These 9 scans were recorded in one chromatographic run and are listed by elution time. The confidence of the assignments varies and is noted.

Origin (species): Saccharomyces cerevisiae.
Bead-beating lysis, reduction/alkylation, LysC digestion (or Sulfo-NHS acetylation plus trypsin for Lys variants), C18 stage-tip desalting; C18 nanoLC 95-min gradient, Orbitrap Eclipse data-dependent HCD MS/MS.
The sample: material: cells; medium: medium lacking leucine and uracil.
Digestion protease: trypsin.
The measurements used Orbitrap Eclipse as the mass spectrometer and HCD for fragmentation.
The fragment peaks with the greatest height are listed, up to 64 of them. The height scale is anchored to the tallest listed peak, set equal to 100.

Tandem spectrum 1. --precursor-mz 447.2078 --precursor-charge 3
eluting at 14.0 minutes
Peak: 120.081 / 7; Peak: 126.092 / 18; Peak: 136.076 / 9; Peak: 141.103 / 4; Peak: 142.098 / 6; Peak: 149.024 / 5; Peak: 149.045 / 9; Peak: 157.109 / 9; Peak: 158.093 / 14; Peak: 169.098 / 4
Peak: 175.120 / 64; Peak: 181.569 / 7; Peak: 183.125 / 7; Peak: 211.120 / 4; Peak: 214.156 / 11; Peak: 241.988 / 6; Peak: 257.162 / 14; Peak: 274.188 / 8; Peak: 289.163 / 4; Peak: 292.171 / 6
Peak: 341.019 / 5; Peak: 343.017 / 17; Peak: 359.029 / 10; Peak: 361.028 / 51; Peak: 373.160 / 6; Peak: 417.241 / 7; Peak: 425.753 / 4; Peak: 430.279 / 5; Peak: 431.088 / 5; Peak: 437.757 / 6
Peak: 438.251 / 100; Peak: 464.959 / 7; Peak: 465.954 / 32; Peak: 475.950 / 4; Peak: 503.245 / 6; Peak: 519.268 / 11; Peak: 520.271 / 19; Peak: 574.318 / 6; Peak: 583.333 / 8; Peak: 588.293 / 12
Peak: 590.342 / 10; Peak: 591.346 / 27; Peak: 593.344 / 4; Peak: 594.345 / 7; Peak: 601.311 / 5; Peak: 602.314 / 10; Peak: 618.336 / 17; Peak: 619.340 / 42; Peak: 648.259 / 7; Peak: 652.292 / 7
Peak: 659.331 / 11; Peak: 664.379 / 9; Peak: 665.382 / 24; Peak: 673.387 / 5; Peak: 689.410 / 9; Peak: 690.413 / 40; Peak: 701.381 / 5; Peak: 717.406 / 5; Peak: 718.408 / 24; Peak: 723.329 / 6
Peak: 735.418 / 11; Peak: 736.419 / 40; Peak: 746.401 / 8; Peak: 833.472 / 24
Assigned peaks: 175.120 [y1] | 126.092 [immonium K(ac)-NH3] | 158.093 [y1-NH3] | 136.076 [immonium Y] | 157.109 [y1-H2O] | 583.333 [y4] | 746.401 [y5] | 292.171 [y4++]
Shortlist:
- GGNYDSYHK[Acetyl]TR 35%
- something else 65%

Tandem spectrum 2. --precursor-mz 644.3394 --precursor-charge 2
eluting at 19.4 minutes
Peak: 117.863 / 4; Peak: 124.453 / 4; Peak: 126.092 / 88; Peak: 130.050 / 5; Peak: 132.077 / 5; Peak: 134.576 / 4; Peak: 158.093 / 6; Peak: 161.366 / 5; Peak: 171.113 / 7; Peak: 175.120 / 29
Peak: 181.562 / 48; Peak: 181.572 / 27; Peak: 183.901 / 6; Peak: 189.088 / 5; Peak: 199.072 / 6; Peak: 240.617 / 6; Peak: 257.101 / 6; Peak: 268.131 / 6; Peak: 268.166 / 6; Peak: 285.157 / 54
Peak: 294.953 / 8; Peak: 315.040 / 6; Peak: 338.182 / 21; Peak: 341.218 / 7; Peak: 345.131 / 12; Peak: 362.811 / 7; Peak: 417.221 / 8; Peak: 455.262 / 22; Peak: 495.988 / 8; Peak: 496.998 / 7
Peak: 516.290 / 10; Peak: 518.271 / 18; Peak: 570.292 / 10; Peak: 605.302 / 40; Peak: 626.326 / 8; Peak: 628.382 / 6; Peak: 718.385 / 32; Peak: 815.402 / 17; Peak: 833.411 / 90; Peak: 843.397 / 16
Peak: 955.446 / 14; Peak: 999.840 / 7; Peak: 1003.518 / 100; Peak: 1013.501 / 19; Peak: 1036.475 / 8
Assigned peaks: 1003.518 [y8] | 833.411 [y7] | 126.092 [immonium K(ac)-NH3] | 285.157 [b2] | 605.302 [y5] | 718.385 [y6] | 175.120 [y1] | 455.262 [b3] | 518.271 [y4] | 815.402 [y7-H2O] | 570.292 [b4] | 417.221 [y3] | 341.218 [int. K[Acetyl]K[Acetyl]] | 268.131 [b2-NH3] | 158.093 [y1-NH3] | 189.088 [int. ST]
Shortlist:
- NK[Acetyl]K[Acetyl]DLSTNQR 90%
Modified residues: acetylation on K2 and acetylation on K3 | Calculated monoisotopic mass: 1286.6579 Da | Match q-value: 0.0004

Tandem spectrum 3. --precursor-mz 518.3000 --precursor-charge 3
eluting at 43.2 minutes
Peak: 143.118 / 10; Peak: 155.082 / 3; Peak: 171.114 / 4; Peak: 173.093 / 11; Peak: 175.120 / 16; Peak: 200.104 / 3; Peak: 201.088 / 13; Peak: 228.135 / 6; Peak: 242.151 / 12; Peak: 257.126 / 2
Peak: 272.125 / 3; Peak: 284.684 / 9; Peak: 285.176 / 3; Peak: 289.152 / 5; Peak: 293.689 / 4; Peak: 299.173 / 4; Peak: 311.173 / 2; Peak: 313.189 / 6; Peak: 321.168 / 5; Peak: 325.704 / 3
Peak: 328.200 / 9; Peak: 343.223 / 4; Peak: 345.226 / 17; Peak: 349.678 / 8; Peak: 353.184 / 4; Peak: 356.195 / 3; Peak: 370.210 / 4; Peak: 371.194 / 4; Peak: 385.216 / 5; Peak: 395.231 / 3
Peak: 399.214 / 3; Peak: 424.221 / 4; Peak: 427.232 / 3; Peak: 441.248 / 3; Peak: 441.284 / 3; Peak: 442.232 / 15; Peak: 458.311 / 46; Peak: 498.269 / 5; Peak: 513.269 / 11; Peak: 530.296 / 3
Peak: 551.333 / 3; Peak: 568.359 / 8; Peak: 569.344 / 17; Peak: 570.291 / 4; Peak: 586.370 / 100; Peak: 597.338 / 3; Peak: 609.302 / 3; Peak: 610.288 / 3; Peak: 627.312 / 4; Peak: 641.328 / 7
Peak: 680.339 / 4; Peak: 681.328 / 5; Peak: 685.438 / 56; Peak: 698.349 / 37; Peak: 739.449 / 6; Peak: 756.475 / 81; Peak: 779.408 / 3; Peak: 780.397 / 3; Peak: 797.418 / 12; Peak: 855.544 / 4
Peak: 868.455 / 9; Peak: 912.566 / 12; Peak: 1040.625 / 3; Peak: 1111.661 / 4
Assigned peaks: 586.370 [y4] | 756.475 [y6] | 685.438 [y5] | 458.311 [y3] | 698.349 [b7] | 569.344 [y4-NH3] | 345.226 [y2] | 175.120 [y1] | 442.232 [b4] | 201.088 [b2] | 797.418 [b8] | 242.151 [int. AK[Acetyl]] | 912.566 [y8] | 173.093 [a2] | 513.269 [b5] | 143.118 [immonium K(ac)] | 328.200 [y2-NH3] | 868.455 [b9] | 349.678 [b7++] | 568.359 [y4-H2O] | 641.328 [b6] | 228.135 [int. VQ] | 313.189 [int. AK[Acetyl]A] | 739.449 [y6-NH3] | 321.168 [b6++] | 681.328 [b7-NH3] | 370.210 [int. K[Acetyl]AQ] | 680.339 [b7-H2O] | 299.173 [int. AVQ] | 353.184 [int. EAK[Acetyl]-H2O] | 343.223 [y5++] | 1111.661 [y10] | 171.114 [int. VA] | 293.689 [y4++] | 855.544 [y7] | 371.194 [int. EAK[Acetyl]] | 424.221 [b4-H2O] | 441.248 [int. AK[Acetyl]AQ] | 441.284 [y3-NH3] | 272.125 [b3] | 200.104 [int. AQ] | 780.397 [b8-NH3] | 779.408 [b8-H2O] | 427.232 [int. K[Acetyl]AQG] | 1040.625 [y9] | 356.195 [int. AQGV] | 399.214 [b8++] | 285.176 [y4-NH3++] | 257.126 [int. AQG]
Shortlist:
- AEAK[Acetyl]AQGVAVQLK[Acetyl]R 90%
Modified residues: acetylation on K4 and acetylation on K13 | Calculated monoisotopic mass: 1551.8733 Da | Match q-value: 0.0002

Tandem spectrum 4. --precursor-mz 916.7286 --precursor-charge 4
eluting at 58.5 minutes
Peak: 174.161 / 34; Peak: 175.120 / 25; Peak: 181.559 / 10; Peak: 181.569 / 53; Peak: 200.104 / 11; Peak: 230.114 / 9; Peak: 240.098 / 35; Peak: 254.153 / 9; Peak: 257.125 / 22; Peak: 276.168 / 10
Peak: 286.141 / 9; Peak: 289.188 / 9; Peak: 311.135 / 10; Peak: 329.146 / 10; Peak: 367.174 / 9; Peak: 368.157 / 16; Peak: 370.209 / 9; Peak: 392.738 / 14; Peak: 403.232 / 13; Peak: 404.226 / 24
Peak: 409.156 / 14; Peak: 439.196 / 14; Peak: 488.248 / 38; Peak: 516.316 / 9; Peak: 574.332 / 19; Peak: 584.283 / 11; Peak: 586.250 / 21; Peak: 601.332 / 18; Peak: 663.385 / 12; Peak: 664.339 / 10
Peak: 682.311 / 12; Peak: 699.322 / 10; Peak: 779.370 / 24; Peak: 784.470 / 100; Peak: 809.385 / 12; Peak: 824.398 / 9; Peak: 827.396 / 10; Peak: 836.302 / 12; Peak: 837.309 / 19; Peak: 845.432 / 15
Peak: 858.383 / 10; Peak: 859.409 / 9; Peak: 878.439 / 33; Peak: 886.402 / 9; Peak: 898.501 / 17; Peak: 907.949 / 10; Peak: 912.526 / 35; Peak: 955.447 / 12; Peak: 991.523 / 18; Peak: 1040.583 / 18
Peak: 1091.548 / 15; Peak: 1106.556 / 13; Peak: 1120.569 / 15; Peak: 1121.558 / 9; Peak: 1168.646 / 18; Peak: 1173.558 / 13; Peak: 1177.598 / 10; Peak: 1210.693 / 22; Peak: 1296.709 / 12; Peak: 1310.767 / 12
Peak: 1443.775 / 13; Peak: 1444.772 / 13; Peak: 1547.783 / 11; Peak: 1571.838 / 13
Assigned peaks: 784.470 [y6] | 912.526 [y7] | 240.098 [b2-H2O] | 175.120 [y1] | 404.226 [y3] | 586.250 [b5] | 574.332 [y4] | 1040.583 [y8] | 1168.646 [y9] | 392.738 [y6++] | 1571.838 [y12] | 1444.772 [y11 isotope] | 1443.775 [y11] | 682.311 [b6-NH3] | 1296.709 [y10] | 809.385 [b7-H2O] | 955.447 [b8] | 827.396 [b7] | 699.322 [b6] | 329.146 [int. EAQ] | 276.168 [y2] | 311.135 [int. EAQ-H2O] | 230.114 [a2] | 370.209 [int. QLQ]
Shortlist:
- QEEAQLQQQQAQLLQQQAQFQQQQPLK[Acetyl]QTR via the M+1 peak 95%
Modified residues: acetylation on K27 | Calculated monoisotopic mass: 3661.8561 Da | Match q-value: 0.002 | Taxon: Saccharomyces cerevisiae

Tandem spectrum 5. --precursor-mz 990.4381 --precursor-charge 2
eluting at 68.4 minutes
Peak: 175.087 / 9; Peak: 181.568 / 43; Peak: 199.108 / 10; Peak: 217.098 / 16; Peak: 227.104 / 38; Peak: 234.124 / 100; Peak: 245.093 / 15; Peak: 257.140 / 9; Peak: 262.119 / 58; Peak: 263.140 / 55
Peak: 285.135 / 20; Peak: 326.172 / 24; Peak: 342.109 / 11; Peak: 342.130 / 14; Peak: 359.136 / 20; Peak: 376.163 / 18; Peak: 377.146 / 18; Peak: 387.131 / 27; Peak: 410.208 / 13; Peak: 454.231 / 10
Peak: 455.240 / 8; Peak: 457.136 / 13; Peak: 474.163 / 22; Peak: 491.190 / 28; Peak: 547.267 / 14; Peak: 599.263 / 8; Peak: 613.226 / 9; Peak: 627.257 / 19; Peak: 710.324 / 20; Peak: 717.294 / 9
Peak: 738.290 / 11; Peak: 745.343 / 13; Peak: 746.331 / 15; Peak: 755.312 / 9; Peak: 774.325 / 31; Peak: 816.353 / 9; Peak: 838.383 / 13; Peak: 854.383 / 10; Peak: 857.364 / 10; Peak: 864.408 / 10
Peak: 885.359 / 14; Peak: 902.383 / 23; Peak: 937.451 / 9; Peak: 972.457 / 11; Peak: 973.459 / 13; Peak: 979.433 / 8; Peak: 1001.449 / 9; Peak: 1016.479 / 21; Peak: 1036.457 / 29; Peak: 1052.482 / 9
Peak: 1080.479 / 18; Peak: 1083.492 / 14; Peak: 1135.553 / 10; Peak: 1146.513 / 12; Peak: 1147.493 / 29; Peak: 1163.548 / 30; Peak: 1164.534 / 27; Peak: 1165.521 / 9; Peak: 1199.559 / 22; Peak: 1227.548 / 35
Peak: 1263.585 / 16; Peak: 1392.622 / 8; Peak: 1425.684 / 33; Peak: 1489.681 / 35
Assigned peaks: 234.124 [a2] | 262.119 [b2] | 263.140 [y2] | 227.104 [int. PE] | 1489.681 [y12] | 1425.684 [y12-CH4SO] | 1036.457 [y8] | 1147.493 [y9-NH3] | 491.190 [b4] | 326.172 [int. PEV] | 474.163 [b4-NH3] | 359.136 [b3-NH3] | 285.135 [int. HF] | 377.146 [int. FND] | 376.163 [b3] | 1263.585 [y10] | 245.093 [b2-NH3] | 547.267 [y4] | 342.130 [int. DPE] | 973.459 [y8-CH4SO isotope] | 410.208 [y3] | 745.343 [y12++] | 1146.513 [y9-H2O] | 972.457 [y8-CH4SO] | 454.231 [int. PEVQ] | 199.108 [int. PE-CO] | 864.408 [y6] | 257.140 [int. HF-CO] | 816.353 [b7] | 455.240 [int. K[Acetyl]HF] | 1392.622 [y11] | 979.433 [y7]
Shortlist:
- NFNDPEVQGDM[Oxidation]K[Acetyl]HFPF 99%
Modified residues: oxidation on M11 and acetylation on K12 | Calculated monoisotopic mass: 1978.8520 Da | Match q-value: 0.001 | Taxon: Saccharomyces cerevisiae

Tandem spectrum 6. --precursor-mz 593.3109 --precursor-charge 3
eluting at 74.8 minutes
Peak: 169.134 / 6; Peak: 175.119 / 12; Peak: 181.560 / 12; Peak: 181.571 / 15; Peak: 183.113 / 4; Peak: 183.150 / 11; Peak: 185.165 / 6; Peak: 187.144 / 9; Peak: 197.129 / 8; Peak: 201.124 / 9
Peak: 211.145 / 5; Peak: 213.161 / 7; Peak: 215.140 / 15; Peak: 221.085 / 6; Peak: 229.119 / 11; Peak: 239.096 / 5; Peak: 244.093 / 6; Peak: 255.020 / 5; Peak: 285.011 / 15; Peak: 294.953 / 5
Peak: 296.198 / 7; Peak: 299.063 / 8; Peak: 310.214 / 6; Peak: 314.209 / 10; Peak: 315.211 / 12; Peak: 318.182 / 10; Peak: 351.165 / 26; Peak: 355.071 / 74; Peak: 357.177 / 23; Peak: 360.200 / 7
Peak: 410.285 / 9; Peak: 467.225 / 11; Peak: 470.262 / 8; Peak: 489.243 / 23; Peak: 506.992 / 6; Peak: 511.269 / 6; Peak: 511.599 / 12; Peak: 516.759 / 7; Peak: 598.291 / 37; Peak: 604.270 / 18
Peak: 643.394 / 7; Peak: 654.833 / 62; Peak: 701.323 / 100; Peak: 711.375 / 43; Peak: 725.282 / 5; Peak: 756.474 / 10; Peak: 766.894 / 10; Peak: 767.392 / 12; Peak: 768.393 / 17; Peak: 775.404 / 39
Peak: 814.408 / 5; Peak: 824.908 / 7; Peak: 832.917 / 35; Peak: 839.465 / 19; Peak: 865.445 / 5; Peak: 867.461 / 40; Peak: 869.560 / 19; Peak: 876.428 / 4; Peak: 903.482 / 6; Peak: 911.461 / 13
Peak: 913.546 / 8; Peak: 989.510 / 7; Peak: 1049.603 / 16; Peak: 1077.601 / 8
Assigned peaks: no ion series assigned
Shortlist: not identified

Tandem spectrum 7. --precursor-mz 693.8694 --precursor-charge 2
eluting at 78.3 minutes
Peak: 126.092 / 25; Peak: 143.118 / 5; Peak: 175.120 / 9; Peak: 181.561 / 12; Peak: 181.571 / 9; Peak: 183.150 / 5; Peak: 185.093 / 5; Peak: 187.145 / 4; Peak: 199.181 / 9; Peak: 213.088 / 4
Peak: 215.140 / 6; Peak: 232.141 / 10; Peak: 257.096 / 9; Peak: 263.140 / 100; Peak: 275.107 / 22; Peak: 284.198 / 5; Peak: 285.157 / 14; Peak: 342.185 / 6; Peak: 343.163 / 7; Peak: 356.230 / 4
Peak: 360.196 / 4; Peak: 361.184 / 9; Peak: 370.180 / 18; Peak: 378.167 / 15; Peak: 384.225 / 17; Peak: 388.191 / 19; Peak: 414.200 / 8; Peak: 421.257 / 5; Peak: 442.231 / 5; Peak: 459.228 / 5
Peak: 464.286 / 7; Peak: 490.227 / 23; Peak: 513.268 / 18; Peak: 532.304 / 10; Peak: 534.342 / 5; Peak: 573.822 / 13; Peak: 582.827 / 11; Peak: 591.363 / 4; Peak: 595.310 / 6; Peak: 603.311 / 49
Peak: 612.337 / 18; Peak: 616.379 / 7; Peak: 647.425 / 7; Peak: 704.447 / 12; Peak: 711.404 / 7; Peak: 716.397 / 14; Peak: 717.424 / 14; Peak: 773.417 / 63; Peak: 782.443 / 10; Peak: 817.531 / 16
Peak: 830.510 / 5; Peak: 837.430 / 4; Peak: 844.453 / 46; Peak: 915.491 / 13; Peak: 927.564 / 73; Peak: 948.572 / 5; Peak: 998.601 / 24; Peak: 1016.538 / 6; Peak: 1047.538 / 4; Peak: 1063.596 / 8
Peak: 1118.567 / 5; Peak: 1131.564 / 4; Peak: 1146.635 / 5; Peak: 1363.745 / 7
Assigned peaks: 263.140 [y2] | 126.092 [immonium K(ac)-NH3] | 513.268 [b4] | 612.337 [b5] | 384.225 [b3] | 378.167 [y3] | 285.157 [b2] | 782.443 [b7] | 414.200 [int. ALND] | 711.404 [b6] | 343.163 [int. NVE] | 595.310 [b5-NH3] | 143.118 [a1] | 442.231 [int. NVEV] | 284.198 [int. VAL] | 356.230 [a3]
Shortlist:
- K[Acetyl]NVEVVALNDPF 99%
Modified residues: acetylation on K1 | Calculated monoisotopic mass: 1385.7191 Da | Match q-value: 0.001 | Taxon: Saccharomyces cerevisiae

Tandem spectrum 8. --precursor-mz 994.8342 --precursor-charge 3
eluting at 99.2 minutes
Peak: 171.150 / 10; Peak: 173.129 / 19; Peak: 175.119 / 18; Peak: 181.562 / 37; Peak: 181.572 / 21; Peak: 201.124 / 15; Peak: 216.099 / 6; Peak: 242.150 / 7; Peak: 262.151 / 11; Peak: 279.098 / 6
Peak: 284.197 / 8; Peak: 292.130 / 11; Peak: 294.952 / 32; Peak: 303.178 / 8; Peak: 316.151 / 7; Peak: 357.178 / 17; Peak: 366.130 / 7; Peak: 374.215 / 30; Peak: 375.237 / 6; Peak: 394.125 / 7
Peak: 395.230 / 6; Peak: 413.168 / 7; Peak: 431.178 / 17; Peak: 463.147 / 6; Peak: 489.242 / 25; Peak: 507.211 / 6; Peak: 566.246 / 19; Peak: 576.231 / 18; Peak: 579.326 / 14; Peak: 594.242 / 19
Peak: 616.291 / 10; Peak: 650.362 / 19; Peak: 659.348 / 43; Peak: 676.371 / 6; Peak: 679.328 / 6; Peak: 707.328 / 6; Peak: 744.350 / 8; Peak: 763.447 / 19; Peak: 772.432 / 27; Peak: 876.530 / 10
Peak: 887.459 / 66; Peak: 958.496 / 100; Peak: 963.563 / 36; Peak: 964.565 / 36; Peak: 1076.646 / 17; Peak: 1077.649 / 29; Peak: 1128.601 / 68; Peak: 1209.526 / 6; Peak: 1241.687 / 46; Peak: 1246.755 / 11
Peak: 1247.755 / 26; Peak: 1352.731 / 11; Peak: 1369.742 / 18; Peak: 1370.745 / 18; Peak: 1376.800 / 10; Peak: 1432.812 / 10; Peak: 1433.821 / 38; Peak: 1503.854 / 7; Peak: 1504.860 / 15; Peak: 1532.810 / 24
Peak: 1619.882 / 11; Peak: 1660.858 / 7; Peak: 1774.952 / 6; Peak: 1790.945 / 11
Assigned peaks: 958.496 [y8] | 1128.601 [y9] | 887.459 [y7] | 1241.687 [y10] | 659.348 [y5] | 374.215 [y3] | 772.432 [y6] | 489.242 [y4] | 1532.810 [y12] | 594.242 [b5] | 173.129 [a2] | 566.246 [a5] | 1370.745 [y11 isotope] | 1369.742 [y11] | 175.119 [y1] | 576.231 [b5-H2O] | 431.178 [b4] | 357.178 [int. DLQ] | 201.124 [b2] | 292.130 [int. QY] | 284.197 [int. LK[Acetyl]] | 303.178 [y2] | 242.150 [int. LQ] | 316.151 [b3] | 1660.858 [y13] | 413.168 [b4-H2O] | 394.125 [int. DDY] | 679.328 [a6] | 676.371 [y11-H2O++] | 1209.526 [b11] | 216.099 [int. SQ] | 707.328 [b6] | 279.098 [int. DY] | 507.211 [int. LDDY]
Shortlist:
- SLDDYISQATDLQYQLK[Acetyl]ADIK[Acetyl]DAQR 90%
Modified residues: acetylation on K17 and acetylation on K21 | Calculated monoisotopic mass: 2981.4618 Da | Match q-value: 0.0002 | Taxon: Saccharomyces cerevisiae

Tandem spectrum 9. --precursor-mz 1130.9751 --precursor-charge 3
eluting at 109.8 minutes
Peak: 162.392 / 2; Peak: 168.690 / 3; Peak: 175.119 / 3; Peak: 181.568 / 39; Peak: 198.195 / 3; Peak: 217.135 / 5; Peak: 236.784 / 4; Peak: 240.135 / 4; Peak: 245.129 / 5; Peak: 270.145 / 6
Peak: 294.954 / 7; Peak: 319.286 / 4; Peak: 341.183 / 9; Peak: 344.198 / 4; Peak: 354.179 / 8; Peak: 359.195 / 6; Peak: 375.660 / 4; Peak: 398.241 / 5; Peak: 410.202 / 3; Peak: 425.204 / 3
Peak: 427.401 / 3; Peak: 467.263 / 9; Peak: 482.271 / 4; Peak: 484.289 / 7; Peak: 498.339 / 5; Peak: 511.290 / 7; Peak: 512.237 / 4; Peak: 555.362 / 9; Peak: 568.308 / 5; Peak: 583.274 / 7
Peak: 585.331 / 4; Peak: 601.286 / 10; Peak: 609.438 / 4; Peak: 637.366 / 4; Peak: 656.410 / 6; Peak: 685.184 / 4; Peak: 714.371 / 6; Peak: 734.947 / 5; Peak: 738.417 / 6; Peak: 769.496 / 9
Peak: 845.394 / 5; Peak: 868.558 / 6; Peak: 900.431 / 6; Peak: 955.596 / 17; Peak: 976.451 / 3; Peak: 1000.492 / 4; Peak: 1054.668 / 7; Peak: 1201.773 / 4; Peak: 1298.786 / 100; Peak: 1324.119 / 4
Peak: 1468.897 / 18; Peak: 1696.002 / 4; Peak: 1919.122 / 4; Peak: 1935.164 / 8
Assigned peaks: 1298.786 [y12] | 1468.897 [y13] | 955.596 [y9] | 601.286 [b6] | 555.362 [y5] | 341.183 [int. TPAA] | 769.496 [y7] | 467.263 [int. PAANL] | 1935.164 [y18] | 354.179 [int. PAAN] | 1054.668 [y10] | 583.274 [b6-H2O] | 714.371 [b7] | 868.558 [y8] | 270.145 [int. TPA] | 359.195 [int. SK[Acetyl]T] | 900.431 [b9] | 656.410 [y6] | 245.129 [int. PF] | 734.947 [y13++] | 498.339 [y4] | 217.135 [int. PF-CO] | 398.241 [int. NLK[Acetyl]] | 512.237 [b5-H2O] | 344.198 [int. PFV] | 1696.002 [y15] | 637.366 [int. PAANLK[Acetyl]] | 240.135 [int. PAA] | 175.119 [y1]
Shortlist:
- EESALAIADVVSK[Acetyl]TPAANLK[Acetyl]PFVSVITGPLIR 35%
- something else 65%